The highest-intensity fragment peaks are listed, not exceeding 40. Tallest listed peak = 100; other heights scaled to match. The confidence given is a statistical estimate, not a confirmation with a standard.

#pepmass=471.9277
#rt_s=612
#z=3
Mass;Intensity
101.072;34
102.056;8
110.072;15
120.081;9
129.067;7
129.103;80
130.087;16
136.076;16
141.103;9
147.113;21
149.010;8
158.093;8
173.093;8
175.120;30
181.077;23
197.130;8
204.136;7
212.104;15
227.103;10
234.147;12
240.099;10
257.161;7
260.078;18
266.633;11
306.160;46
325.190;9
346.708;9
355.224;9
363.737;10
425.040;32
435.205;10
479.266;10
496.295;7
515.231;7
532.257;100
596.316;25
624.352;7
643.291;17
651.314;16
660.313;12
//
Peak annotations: 175.120 (y1) | 306.160 (y2) | 435.205 (y3) | 532.257 (y4) | 266.633 (y4 2+) | 660.313 (y5) | 129.103 (b2 2+) | 257.161 (b4 2+) | 158.093 (y1-NH3) | 515.231 (y4-NH3) | 643.291 (y5-NH3) | 496.295 (b4-NH3) | 624.352 (b5-NH3) | 227.103 (internal PE) | 101.072 (Q immonium) | 102.056 (E immonium)
Assignment: KKQQQLQPEMR (very high)
Modified residues: none
Chemical formula: C59H104N20O18S
Monoisotopic mass: 1412.7558 Da
Mass error: +3.9 ppm
Intensity explained: 55%
Protein: Similar to second small heat shock protein (Hsp2, Q1Q6Q3)
Species: Kuenenia stuttgartiensis
Residues whose order the peaks leave open: Q5-L6

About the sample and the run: The study covers Candidatus Kuenenia stuttgartensis and Candidatus Brocadia sapporoensis. Recorded for this sample: material: enrichment culture biomass. Proteolytic enzyme: trypsin. The measurements used Q Exactive as the mass spectrometer and HCD for fragmentation.